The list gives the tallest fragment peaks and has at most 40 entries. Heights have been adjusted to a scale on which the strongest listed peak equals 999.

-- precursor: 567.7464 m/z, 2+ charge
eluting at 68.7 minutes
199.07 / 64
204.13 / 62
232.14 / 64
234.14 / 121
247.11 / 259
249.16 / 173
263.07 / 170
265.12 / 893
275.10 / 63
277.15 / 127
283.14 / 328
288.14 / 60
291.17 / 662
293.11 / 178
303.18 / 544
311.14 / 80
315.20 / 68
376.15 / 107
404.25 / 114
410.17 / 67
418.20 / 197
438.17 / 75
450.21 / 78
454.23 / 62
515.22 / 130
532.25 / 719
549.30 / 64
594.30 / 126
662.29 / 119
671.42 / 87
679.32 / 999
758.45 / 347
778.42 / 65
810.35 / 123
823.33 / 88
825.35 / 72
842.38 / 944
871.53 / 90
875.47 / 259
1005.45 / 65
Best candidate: EYYFNDAGR (very high)
Modified residues: none; Molecular formula: C51H67N13O17; Precursor error: +0.4 ppm; Explained intensity: 61%; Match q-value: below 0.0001; Protein match: Arginine--tRNA ligase (argS, Q8KGF3); Taxon: Chlorobaculum tepidum
Assigned peaks:
m/z 679.32: y6
m/z 842.38: y7
m/z 265.12: a2
m/z 532.25: y5
m/z 303.18: y3
m/z 283.14: internal YF-CO
m/z 418.20: y4
m/z 293.11: b2
m/z 515.22: y5-NH3
m/z 662.29: y6-NH3
m/z 311.14: internal YF
m/z 438.17: b3-H2O
m/z 825.35: y7-NH3
m/z 1005.45: y8
m/z 232.14: y2
m/z 275.10: b2-H2O
Probable co-eluting peptide: M[+15.9949]DLSSLRPAK, 2+, precursor 567.31. Ions: b2 263.07, y3 315.20, b3 376.15, y6 671.42, y7 758.45, y8 871.53

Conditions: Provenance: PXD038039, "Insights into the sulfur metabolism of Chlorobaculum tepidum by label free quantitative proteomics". This one is from Chlorobaculum tepidum TLS. The sample: material: whole cell lysate; time: 40 hours post incubation. The proteins were cleaved with trypsin. Precursor fragmentation: HCD.